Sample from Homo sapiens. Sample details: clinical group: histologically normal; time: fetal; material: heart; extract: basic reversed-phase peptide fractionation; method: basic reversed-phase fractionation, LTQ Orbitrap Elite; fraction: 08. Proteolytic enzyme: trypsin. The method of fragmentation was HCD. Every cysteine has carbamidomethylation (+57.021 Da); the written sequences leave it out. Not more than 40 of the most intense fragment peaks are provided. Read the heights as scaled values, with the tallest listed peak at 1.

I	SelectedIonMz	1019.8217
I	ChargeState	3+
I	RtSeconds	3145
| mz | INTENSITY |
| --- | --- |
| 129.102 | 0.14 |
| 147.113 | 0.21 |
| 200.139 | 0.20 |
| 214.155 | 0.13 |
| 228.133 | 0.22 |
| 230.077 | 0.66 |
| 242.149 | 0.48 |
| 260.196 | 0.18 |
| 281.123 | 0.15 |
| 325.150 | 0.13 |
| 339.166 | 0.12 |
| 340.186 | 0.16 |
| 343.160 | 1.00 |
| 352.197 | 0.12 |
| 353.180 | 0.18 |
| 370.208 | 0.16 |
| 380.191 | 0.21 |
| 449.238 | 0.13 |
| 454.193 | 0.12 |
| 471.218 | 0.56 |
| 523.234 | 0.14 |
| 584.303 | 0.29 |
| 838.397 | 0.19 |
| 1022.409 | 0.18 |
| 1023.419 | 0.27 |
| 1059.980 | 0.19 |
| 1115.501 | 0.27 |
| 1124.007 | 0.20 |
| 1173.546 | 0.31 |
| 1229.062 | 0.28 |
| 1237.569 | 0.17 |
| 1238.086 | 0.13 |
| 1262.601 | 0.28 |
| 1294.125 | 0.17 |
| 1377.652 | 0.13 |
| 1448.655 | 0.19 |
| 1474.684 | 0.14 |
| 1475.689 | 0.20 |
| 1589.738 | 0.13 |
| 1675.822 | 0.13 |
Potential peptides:
#1 NDLQLQVQAEQDNLADAEERCDQ[Deamidated]LIK - 98%
Modified residues: deamidation on Q23
Calculated monoisotopic mass: 3056.4357 Da
Precursor error: +2.5 ppm
Explained intensity: 75%
Backbone bonds with an ion: 12 of 25
Source protein: Myosin-7 (MYH7, P12883)
Position in protein: 885-910
Organism: Homo sapiens
Residues whose order the peaks leave open: N1-D2, A9-D12, N13-L14, A15-D16, A17-L24
Assignments:
129.102 y1-18
147.113 y1
200.139 internal QV-28
214.155 internal LQ-28
228.133 internal QV
230.077 b2
242.149 internal LQ
260.196 y2
325.150 b3-18
343.160 b3
370.208 internal QLQ
380.191 y6-18^2
454.193 b4-17
471.218 b4
584.303 b5
838.397 y14^2
1059.980 y18^2
1115.501 y19-17^2
1124.007 y19^2
1173.546 y20^2
1229.062 y21-17^2
1237.569 y21^2
1262.601 y10
1294.125 y22^2
1448.655 y12